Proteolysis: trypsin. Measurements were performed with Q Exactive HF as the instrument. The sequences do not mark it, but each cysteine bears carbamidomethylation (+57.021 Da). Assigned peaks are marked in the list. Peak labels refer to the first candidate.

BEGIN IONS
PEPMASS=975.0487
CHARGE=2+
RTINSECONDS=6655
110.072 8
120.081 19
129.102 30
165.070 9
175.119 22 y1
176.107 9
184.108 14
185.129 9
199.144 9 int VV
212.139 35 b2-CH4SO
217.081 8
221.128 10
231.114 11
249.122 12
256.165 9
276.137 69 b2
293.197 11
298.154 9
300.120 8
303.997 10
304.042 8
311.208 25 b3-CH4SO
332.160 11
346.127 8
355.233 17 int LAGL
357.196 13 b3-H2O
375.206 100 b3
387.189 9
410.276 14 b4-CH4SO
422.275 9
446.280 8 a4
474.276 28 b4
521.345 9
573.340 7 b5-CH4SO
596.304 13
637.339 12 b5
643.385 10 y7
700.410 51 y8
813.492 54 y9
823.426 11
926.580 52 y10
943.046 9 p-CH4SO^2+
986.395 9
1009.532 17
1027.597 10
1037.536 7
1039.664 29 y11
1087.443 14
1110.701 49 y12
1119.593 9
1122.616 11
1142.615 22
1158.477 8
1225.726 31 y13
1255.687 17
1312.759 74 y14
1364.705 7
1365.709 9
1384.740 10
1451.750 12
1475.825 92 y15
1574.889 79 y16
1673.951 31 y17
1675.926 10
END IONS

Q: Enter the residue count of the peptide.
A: Peptide length = 19 residues.

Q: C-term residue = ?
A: Arginine (R).

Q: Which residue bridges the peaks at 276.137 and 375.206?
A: That is a gap of 99.069, so it matches valine (V) (residue mass 99.068).

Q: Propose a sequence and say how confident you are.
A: M(+15.99)KVVYSDALIIGGGLAGLR (99%)
Probable co-eluting peptide: ALSDISNQLSVQVSSQFK, charge 2, m/z 976.01; its peaks: b2 185.129, b4 387.189, y5 596.304, y7 823.426, y9 1009.532, y10 1122.616, y13 1451.750